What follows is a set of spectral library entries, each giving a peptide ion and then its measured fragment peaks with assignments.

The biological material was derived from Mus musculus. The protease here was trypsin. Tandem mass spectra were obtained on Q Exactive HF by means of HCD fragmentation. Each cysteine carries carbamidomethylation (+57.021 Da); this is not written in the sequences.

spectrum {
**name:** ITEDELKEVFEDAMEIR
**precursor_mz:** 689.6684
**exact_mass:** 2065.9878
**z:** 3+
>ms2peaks
	120.081:90 "immonium F"
	129.102:100
	130.049:9
	130.086:11
	136.075:30
	142.122:38
	147.112:27
	158.092:9 "y1-NH3"
	169.133:8
	171.243:9
	173.127:7
	175.119:71 "y1"
	183.148:8
	185.165:7
	187.144:71 "a2"
	197.128:34 "b2-H2O"
	201.122:13
	203.101:15 "internal TE-CO"
	213.086:11 "internal TE-H2O"
	215.138:50 "b2"
	227.066:9 "internal ED-H2O"
	231.097:16 "internal TE"
	241.082:9
	242.186:15 "internal LK"
	245.076:37 "internal ED"
	249.123:10
	275.174:30
	288.200:56 "y2"
	303.171:8
	304.955:16
	304.993:15
	322.185:10
	339.061:7
	346.124:17 "internal TED"
	358.163:12 "internal DEL"
	374.119:14 "internal EDE"
	432.207:14 "y7++"
	475.169:11 "internal TEDE"
	486.258:8 "internal DELK"
	507.250:11
	548.284:43 "y4"
	588.259:11 "b5"
	619.327:62 "y5"
	720.341:10
	734.348:55 "y6"
	833.417:12
	845.383:27 "y7-H2O"
	862.724:9
	863.395:61 "y7"
	958.477:9 "b8"
	1010.462:72 "y8"
	1075.570:10
	1109.524:35 "y9"
	1220.557:10 "y10-H2O"
	1238.571:68 "y10"
}
Chance of being right: 99%

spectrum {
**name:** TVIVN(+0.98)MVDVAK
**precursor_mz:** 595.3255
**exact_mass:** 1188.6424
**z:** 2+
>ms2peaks
	120.081:24
	128.107:5
	129.102:23 "y1-H2O"
	130.086:8 "y1-NH3"
	136.075:14
	147.112:13 "y1"
	155.117:2
	158.092:2
	159.091:5
	171.076:3
	173.128:100 "a2"
	175.118:11
	176.106:4
	185.164:16 "internal VI-CO"
	187.107:3 "internal VN(+0.98)-CO"
	187.143:3
	197.127:3
	199.107:4
	201.068:2
	201.123:65 "b2"
	213.159:5 "internal VI"
	215.102:4 "internal VN(+0.98)"
	215.139:4
	217.081:2
	218.149:7 "y2"
	219.079:2 "internal N(+0.98)M-CO"
	221.128:3
	226.118:3
	227.100:3
	229.117:3
	230.113:3
	243.134:2
	244.130:3
	246.155:6
	247.074:7 "internal N(+0.98)M"
	258.144:2
	267.113:2
	286.139:2 "internal DVA"
	301.119:3
	301.187:3
	314.170:3 "internal VDV"
	314.206:10 "b3"
	317.218:8 "y3"
	346.142:8 "internal VN(+0.98)M"
	391.208:3
	432.244:10 "y4"
	443.158:3
	461.168:14 "internal N(+0.98)MVD"
	480.757:4
	487.251:4
	531.312:6 "y5"
	532.233:2
	542.224:3
	560.237:13
	561.232:3
	603.301:2
	631.273:4
	662.353:10 "y6"
	673.323:2
	760.353:3 "y7-NH3"
	777.378:30 "y7"
	876.447:19 "y8"
	943.475:2
	989.530:10 "y9"
}
Chance of being right: 99%

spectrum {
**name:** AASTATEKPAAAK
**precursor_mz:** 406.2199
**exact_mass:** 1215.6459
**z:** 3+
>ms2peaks
	125.677:3
	129.102:100 "y1-H2O"
	129.113:3
	130.086:34 "y1-NH3"
	141.102:4 "internal PA-CO"
	143.081:66 "b2"
	145.060:3
	145.097:21 "y3++"
	147.112:48 "y1"
	155.081:14 "internal TA-H2O"
	157.095:3
	159.077:4 "internal AS"
	161.091:23 "internal ST-CO"
	169.097:17 "internal PA"
	171.076:51 "internal ST-H2O"
	173.092:15 "internal TA"
	175.118:6
	181.059:3
	189.087:21 "internal ST"
	197.092:3
	198.087:4
	200.139:4 "y2-H2O"
	217.175:3
	218.149:22 "y2"
	224.069:6
	224.103:7
	240.133:47 "internal PAA"
	242.113:45 "internal AST-H2O"
	242.138:5
	258.143:4 "internal EK"
	260.125:4 "internal AST"
	283.176:4
	284.124:6
	289.185:6 "y3"
	304.977:5
	311.170:28 "internal PAAA"
	313.148:4 "b4-H2O"
	329.182:5
	343.160:4
	359.190:3 "internal TEK"
	368.229:5 "internal KPAA"
	408.233:13 "y8++"
	434.749:5 "y9-H2O++"
	439.264:21
	443.751:14 "y9++"
	457.275:86 "y5"
	468.291:15
	485.776:4
	494.274:6 "y10++"
	497.271:5
	509.273:3
	510.039:3
	511.268:4
	537.795:7 "y11++"
	567.363:4
	585.368:27 "y6"
	587.315:4
	598.314:6
	626.334:4
	669.355:6
	685.369:4
	714.409:21 "y7"
	815.460:33 "y8"
	886.494:24 "y9"
}
Chance of being right: 99%

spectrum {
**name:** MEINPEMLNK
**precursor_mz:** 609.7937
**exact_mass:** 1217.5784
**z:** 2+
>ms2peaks
	120.081:27
	129.066:8
	129.102:43 "y1-H2O"
	130.086:19 "y1-NH3"
	136.075:60
	147.112:26 "y1"
	157.096:6
	169.133:7
	170.063:9
	175.118:17
	183.112:7
	185.092:18
	187.143:24
	188.073:36
	195.076:7
	197.128:28
	199.107:11
	200.139:7
	212.102:12
	213.086:26
	215.138:35
	225.123:11
	226.118:14
	227.102:29
	228.133:22
	233.095:80 "a2"
	239.095:8
	241.081:6
	243.130:11
	244.128:14 "y2-NH3"
	247.106:6
	258.108:13
	261.090:100 "b2"
	261.154:30 "y2"
	285.009:8
	288.202:29
	299.061:9
	304.967:9
	341.143:9 "internal NPE"
	353.184:13
	354.174:7
	355.069:27
	358.141:29 "internal PEM"
	359.191:19
	366.190:9 "y6++"
	371.190:7
	374.181:10
	374.236:12 "y3"
	431.261:7
	463.229:11
	471.226:11 "internal PEML"
	472.186:7 "internal NPEM"
	482.225:7
	496.252:7
	505.281:17 "y4"
	568.241:6 "b5-NH3"
	585.266:12 "b5"
	586.256:7
	731.373:56 "y6"
	821.414:16
	822.416:19
	845.416:20 "y7"
	958.497:15 "y8"
	985.470:7
}
Chance of being right: 99%